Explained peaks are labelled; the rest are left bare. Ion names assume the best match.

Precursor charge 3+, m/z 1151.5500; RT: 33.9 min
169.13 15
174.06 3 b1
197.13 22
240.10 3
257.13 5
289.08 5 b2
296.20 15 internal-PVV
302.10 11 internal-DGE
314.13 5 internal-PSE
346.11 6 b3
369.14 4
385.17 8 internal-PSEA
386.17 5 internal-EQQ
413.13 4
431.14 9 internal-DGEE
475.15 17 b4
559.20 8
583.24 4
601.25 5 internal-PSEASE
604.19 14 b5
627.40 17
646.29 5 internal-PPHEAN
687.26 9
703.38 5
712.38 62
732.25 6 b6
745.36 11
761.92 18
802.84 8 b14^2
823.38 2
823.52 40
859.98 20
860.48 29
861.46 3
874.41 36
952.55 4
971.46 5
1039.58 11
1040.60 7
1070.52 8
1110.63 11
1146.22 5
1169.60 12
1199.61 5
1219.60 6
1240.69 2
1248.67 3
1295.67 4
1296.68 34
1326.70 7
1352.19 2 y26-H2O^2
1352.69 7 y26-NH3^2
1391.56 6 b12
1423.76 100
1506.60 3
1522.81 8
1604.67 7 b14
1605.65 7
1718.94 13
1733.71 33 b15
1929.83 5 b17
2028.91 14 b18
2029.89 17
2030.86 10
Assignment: (+42.01)-MDGEEQQPPHEANVEPVVPSEASEPVPRVLSG
Confidence: 90%
Next best: none
Molecular formula: C147H230N40O54S | Calculated mass: 3451.6202 Da | Intensity explained: 25% | Backbone bonds with an ion: 11 of 31 | From protein: TraB domain-containing protein (TRABD, Q9H4I3) | Protein positions: 1-32 | Organism: Homo sapiens | Precursor neutral mass: 3451.628 Da | Residues the ladder does not order: Q7-A12, N13-V14, P16-V17, P19-G32

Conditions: Derived from Homo sapiens. Precursors were fragmented using HCD.